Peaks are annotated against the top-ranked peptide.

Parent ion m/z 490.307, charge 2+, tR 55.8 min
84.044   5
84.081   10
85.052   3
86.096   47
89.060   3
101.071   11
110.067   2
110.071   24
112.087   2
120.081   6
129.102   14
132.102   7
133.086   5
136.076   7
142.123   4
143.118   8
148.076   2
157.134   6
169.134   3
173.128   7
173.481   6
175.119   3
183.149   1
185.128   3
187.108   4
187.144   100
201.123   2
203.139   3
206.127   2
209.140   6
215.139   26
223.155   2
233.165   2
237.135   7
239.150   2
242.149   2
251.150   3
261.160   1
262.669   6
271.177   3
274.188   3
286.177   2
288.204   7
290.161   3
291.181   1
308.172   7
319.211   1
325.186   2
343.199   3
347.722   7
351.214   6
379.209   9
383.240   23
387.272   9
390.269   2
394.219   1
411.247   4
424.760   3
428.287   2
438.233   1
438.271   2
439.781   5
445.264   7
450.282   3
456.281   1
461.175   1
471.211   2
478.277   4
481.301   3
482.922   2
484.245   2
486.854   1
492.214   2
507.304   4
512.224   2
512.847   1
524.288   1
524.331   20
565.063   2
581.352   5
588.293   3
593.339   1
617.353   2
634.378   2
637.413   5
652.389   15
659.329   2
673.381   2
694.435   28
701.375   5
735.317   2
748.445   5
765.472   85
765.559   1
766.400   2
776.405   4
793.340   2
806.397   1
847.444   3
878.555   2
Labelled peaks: 132.102 y1 +L, 288.204 y2 +R, 387.272 y3 +V, 524.331 y4 +H, 262.669 y4^2, 637.413 y5 +L, 319.211 y5^2, 694.435 y6 +G, 347.722 y6^2, 765.472 y7 +A, 383.240 y7^2, 878.555 y8 +L, 439.781 y8^2, 215.139 b2 +TL, 286.177 b3 +A, 343.199 b4 +G, 456.281 b5 +L, 593.339 b6 +H, 424.760 b8^2 +VR, 271.177 y2-17, 507.304 y4-17, 748.445 y7-17, 325.186 b4-18, 438.271 b5-18, 187.144 a2, 428.287 a5, 481.301 parent-18^2, 157.134 internal LA-28, 185.128 internal LA, 209.140 internal HV-28, 223.155 internal LH-28, 237.135 internal HV, 242.149 internal LAG, 251.150 internal LH, 308.172 internal GLH, 379.209 internal AGLH, 86.096 immonium L/I, 110.071 immonium H, 112.087 immonium R-17
Possible sequences:
- TLAGLHVRL | firm, 99%
PTMs: none; Chemical formula: C44H78N14O11; Bonds covered: 8 of 8

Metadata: The sample originates from Homo sapiens. The sample: run type: fraction series; strain: SK-N-MC expressing HLA-A*02:01; material: cells; health: Ewing sarcoma; treatment: interferon gamma; dose: 100 IU/mL; time: 24 h; extract: HLA class I peptides (bb7.2 immunoprecipitation); fraction: 3. Enzyme field: none; sample not digested. Instrument = Orbitrap Fusion; fragmentation = HCD.